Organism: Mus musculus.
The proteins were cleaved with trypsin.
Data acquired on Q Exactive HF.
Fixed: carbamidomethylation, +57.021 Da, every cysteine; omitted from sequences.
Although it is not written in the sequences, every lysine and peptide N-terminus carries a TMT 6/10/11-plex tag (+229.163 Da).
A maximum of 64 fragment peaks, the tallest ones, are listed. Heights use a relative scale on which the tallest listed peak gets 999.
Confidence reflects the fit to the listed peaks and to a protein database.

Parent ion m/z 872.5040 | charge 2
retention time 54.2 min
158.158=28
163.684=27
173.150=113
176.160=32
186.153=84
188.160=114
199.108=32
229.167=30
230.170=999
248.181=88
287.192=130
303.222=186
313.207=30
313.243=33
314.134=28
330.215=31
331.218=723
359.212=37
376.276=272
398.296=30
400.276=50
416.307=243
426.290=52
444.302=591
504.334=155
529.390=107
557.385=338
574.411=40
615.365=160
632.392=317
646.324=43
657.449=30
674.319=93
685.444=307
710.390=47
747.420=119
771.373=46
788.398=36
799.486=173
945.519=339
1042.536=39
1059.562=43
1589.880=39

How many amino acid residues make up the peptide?
11 residues in total.

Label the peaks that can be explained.
* 376.276 = y1
* 504.334 = y2
* 632.392 = y3
* 747.420 = y4
* 945.519 = y6
* 1059.562 = y7
* 331.218 = b1
* 444.302 = b2
* 557.385 = b3
* 685.444 = b4
* 799.486 = b5
* 615.365 = y3-NH3
* 1042.536 = y7-NH3
* 426.290 = b2-H2O
* 303.222 = a1
* 416.307 = a2
* 529.390 = a3
* 657.449 = a4
* 199.108 = int PT
* 314.134 = int PTD
* 230.170 = cleaved tag

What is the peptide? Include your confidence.
TIIQNPTDQQK (confident, 99%)

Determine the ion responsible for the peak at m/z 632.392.
That peak, m/z 632.392, is y3: the last 3 residues (QQK), charge 1+.

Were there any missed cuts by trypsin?
The peptide contains none.

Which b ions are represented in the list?
b1, b2, b3, b4 and b5.